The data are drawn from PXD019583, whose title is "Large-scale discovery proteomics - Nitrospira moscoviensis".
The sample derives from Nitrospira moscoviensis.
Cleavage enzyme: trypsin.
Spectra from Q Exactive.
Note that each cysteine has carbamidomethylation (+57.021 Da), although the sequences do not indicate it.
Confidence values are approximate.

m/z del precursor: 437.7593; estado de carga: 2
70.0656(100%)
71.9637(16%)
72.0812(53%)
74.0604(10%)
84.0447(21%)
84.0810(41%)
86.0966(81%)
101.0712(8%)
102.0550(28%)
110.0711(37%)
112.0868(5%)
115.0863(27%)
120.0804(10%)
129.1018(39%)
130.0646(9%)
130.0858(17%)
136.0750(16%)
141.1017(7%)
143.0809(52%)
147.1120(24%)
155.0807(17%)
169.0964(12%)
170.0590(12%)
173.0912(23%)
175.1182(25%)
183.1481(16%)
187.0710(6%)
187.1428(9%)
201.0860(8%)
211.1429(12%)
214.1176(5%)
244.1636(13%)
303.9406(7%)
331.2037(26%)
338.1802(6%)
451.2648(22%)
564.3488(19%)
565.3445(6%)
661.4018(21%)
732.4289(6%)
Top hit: AAAPLLYR - 99%
Formula: C41H67N11O10 | Monoisotopic mass: 873.5072 Da | Cleavages seen: 6 of 7 | From protein: Pantothenate synthetase (panC, A0A0K2G7K0) | Position in protein: 204-211 | Measured neutral mass: 873.504 Da | Order taken from the database: none
Assignments: 70.0656 is imm(P); 86.0966 is imm(L/I); 112.0868 is imm(R-NH3); 115.0863 is a2; 136.0750 is imm(Y); 141.1017 is internal-AP-CO; 143.0809 is b2; 169.0964 is internal-AP; 175.1182 is y1; 183.1481 is internal-PL-CO; 211.1429 is internal-PL; 214.1176 is b3; 331.2037 is y5^2; 338.1802 is y2; 451.2648 is y3; 564.3488 is y4; 661.4018 is y5